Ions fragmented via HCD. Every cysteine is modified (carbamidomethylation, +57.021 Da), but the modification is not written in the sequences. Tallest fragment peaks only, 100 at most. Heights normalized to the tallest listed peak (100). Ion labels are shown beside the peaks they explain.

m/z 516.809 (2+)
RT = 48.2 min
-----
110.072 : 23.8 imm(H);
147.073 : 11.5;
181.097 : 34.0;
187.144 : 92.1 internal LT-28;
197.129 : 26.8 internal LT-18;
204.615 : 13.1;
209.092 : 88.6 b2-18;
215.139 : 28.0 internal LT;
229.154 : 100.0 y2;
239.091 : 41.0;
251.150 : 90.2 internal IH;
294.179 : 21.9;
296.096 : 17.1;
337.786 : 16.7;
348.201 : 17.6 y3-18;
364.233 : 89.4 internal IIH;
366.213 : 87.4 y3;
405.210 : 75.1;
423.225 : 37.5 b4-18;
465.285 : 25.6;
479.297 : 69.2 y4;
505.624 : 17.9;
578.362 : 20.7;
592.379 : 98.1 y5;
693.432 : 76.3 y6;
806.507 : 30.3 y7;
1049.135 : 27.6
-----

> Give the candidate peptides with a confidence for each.
1) EPLTIIHPL (very high)

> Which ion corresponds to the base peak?
That peak, m/z 229.154, is y2: the last 2 residues (PL), charge 1+.

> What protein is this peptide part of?
DNA repair endonuclease XPF (ERCC4, Q92889), residues 549 to 557.